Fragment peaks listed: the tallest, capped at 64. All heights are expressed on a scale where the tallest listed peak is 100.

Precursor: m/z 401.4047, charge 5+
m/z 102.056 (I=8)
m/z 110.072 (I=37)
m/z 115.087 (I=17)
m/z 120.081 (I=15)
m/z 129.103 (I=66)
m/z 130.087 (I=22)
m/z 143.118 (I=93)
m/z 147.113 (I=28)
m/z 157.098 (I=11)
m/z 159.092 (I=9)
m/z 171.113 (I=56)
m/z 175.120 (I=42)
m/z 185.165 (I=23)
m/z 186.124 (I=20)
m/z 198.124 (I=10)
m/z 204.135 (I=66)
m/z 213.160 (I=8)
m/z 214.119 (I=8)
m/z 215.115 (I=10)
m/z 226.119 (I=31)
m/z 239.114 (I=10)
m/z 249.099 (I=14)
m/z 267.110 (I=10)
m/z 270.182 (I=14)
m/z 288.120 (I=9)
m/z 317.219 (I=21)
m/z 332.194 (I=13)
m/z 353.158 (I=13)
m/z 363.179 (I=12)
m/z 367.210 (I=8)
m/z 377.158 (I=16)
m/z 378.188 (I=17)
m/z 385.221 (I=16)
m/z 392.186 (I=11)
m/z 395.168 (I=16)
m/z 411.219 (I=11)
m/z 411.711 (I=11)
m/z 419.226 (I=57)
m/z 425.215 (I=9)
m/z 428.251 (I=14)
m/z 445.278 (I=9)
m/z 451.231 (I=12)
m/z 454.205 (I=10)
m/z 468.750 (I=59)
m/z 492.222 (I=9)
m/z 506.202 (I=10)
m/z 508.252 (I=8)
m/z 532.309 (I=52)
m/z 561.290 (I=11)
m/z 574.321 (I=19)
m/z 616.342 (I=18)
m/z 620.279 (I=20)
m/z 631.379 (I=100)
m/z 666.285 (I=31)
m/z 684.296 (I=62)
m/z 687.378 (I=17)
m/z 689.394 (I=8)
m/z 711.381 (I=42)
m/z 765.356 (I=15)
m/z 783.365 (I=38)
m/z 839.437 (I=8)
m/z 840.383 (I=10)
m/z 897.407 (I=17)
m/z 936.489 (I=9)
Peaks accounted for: immonium E = 102.056 | immonium H = 110.072 | y1-H2O = 129.103 | y1-NH3 = 130.087 | y1 = 147.113 | y2-H2O = 186.124 | y2 = 204.135 | internal VGG = 214.119 | internal GAP = 226.119 | y3 = 317.219 | b3 = 353.158 | internal PQH = 363.179 | internal QHE-H2O = 377.158 | b7^2 = 392.186 | internal QHE = 395.168 | y7-H2O^2 = 411.219 | y7-NH3^2 = 411.711 | y4-NH3 = 428.251 | y4 = 445.278 | b4 = 454.205 | y8^2 = 468.750 | internal PQHE = 492.222 | internal HEQI = 508.252 | y11^2 = 561.290 | y5 = 574.321 | internal PQHEQ = 620.279 | b6-H2O = 666.285 | b6 = 684.296 | y6 = 711.381 | b7-H2O = 765.356 | b7 = 783.365 | y7 = 839.437 | y8 = 936.489
Shortlist:
#1 SQHTTEVVGGAPQHEQIGK [0.99]
Precursor mass error: +0.2 ppm; Bond coverage: 13 of 18; Source protein: Integrin alpha-4 (ITGA4, P13612); Protein positions: 262-280; Species: Homo sapiens

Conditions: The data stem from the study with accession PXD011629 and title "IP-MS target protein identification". Conditions of this sample: material: SDS-PAGE gel band of immunoprecipitate; treatment: immunoprecipitation with monoclonal antibody; extract: antibody pull-down, in-gel digest. Proteolysis: trypsin. Fragmentation technique: HCD.